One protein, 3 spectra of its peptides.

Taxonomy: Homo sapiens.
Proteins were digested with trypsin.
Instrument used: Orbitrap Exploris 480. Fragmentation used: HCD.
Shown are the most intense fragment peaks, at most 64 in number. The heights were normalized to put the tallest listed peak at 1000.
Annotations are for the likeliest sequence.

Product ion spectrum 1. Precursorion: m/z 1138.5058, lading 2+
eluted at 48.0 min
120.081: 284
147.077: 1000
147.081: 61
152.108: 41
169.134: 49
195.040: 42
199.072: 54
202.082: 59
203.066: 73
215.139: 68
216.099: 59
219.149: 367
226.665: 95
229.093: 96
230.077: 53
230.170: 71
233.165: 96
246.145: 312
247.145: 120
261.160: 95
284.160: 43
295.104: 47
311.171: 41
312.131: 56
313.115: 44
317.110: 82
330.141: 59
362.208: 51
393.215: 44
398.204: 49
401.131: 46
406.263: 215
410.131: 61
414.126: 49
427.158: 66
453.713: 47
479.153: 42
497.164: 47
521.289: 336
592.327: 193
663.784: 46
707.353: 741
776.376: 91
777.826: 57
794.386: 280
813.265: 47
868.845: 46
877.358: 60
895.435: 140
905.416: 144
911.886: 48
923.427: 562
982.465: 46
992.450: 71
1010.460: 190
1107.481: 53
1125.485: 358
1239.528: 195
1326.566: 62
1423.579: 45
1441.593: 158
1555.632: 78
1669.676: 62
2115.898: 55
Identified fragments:
- 147.077: y(1)
- 707.353: b(4)
- 923.427: b(6)
- 219.149: internal FV-28
- 1125.485: b(8)
- 521.289: b(2)
- 246.145: y(2)
- 120.081: F immonium
- 794.386: b(5)
- 406.263: b(1)
- 1239.528: b(9)
- 592.327: b(3)
- 1010.460: b(7)
- 1441.593: b(11)
- 905.416: b(6)-18
- 895.435: a(6)
- 247.145: internal FV
- 229.093: internal NN
- 233.165: internal IF-28
- 261.160: internal IF
- 776.376: b(5)-18
- 317.110: internal SDN
- 1555.632: b(12)
- 203.066: internal DS
- 992.450: b(7)-18
- 215.139: internal TI
- 1326.566: b(10)
- 1669.676: b(13)
- 202.082: internal NS
- 216.099: internal NT
- 330.141: internal NNT
- 312.131: internal NNT-18
- 1107.481: b(8)-18
- 230.077: internal DN
- 362.208: internal TIF
- 982.465: a(7)
- 1423.579: b(11)-18
- 393.215: y(3)
Call: [+304.2071]-TDADSESDNSDNNTIFVQ
Match probability: 99%
Also possible: none found

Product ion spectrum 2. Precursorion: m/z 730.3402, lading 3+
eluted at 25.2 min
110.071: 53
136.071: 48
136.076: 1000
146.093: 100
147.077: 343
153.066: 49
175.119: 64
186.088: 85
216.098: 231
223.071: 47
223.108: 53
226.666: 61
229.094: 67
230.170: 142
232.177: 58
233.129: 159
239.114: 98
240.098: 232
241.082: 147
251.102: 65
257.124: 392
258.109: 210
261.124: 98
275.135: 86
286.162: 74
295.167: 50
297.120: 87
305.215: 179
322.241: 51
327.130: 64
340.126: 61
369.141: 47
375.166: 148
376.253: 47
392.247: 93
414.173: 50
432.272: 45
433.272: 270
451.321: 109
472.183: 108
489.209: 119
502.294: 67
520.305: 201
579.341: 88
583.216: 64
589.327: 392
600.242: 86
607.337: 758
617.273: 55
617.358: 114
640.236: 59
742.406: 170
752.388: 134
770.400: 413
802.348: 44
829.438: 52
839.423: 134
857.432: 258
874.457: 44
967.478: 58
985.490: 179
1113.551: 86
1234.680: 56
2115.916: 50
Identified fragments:
- 136.076: Y immonium
- 607.337: b(3)
- 770.400: b(4)
- 257.124: y(2)-18
- 589.327: b(3)-18
- 147.077: y(1)
- 433.272: b(1)
- 857.432: b(5)
- 216.098: internal SQ
- 258.109: y(2)-17
- 520.305: b(2)
- 305.215: whole tag
- 985.490: b(6)
- 742.406: a(4)
- 233.129: internal PY-28
- 375.166: internal PYN
- 839.423: b(5)-18
- 752.388: b(4)-18
- 489.209: internal PYNN
- 261.124: internal PY
- 579.341: a(3)
- 275.135: y(2)
- 1113.551: b(7)
- 186.088: internal QG
- 229.094: internal NN
- 502.294: b(2)-18
- 251.102: internal SY
- 967.478: b(6)-18
- 223.108: internal SY-28
- 829.438: a(5)
- 414.173: internal NNQG
Call: [+304.2071]-QSSYSQQPYNNQGQQQ
Match probability: 99%
Also possible: none found

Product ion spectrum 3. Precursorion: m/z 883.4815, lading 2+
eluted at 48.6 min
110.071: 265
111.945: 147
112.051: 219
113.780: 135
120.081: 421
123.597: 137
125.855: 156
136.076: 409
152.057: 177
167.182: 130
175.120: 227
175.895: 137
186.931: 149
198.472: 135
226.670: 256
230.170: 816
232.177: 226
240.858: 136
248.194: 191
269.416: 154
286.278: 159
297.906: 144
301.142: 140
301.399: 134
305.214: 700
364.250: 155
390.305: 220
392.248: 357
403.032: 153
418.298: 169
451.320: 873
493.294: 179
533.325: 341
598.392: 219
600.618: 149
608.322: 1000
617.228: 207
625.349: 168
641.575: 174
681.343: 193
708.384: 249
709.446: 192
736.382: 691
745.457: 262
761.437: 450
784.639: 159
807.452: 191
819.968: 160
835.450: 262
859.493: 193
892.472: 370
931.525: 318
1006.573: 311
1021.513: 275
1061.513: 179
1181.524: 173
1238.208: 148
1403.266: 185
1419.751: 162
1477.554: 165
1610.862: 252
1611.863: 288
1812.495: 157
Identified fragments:
- 608.322: b(3)
- 451.320: y(1)
- 305.214: whole tag
- 736.382: b(4)
- 120.081: F immonium
- 892.472: b(6)
- 392.248: b(1)
- 931.525: y(5)
- 1021.513: b(7)
- 835.450: b(5)
- 745.457: y(3)
- 708.384: a(4)
- 598.392: y(2)
- 807.452: a(5)
- 493.294: b(2)
- 364.250: a(1)
Call: [+304.2071]-STDQVGEFFK[+304.2071]
Match probability: 99%
Also possible: none found

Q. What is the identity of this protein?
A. TATA-binding protein-associated factor 2N (TAF15, Q92804).

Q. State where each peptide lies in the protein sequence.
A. QSSYSQQPYNNQGQQQ (75-90), TDADSESDNSDNNTIFVQ (222-239), STDQVGEFFK (246-255).

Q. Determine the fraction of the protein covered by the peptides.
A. Residues covered: 44; residues in the protein: 592; coverage: 7%.